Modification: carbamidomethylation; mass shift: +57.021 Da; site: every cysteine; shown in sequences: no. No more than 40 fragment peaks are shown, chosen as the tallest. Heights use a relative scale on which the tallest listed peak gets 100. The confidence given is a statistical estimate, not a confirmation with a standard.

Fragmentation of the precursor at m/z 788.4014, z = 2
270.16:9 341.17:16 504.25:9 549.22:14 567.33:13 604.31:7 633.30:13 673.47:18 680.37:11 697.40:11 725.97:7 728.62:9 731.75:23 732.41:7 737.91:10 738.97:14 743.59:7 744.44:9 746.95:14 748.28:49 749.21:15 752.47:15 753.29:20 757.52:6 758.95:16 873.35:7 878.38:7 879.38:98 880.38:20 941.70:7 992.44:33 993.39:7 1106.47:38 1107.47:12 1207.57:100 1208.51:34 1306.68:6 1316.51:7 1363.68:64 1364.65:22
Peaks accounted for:
  504.25 y4
  633.30 y5
  748.28 y6
  879.38 y7
  992.44 y8
  1106.47 y9
  1207.57 y10
  604.31 y10²⁺
  1306.68 y11
  1363.68 y12
  731.75 y13²⁺
  270.16 b3
  697.40 b7
  1316.51 b12
  673.47 y12-H2O²⁺
  567.33 b6-NH3
  680.37 b7-NH3
  341.17 a4
  749.21 y6 iso1
  880.38 y7 iso1
  993.39 y8 iso1
  1107.47 y9 iso1
  1208.51 y10 iso1
  1364.65 y12 iso1
Candidates, best first:
1. IVGVTNLMDEN(deam)EIK: high
Modified residues: deamidation on N11; Chemical formula: C67H114N16O25S; Theoretical neutral mass: 1574.7862 Da; Matched intensity: 79%; Bonds covered: 11 of 13; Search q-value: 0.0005; Source protein: Pentitol phosphotransferase enzyme II, B component (sgaB, Q600R7); Location: 72-85; Protein's organism: Mesomycoplasma hyopneumoniae

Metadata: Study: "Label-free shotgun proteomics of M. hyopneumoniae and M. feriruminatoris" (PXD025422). Organisms in this study: Mesomycoplasma hyopneumoniae 232 and Mycoplasma feriruminatoris. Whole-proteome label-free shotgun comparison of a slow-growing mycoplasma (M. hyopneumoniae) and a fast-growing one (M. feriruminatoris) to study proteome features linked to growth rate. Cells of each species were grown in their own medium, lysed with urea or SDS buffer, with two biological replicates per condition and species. The sample: strain: 232; material: cells; medium: Hayflick medium without glucose with 0.5% sodium pyruvate; time: 48 h growth. Protein digestion was performed with trypsin. Run on LTQ Orbitrap Velos, fragmented with CID. The fragment scans are low resolution (about ±0.5 m/z).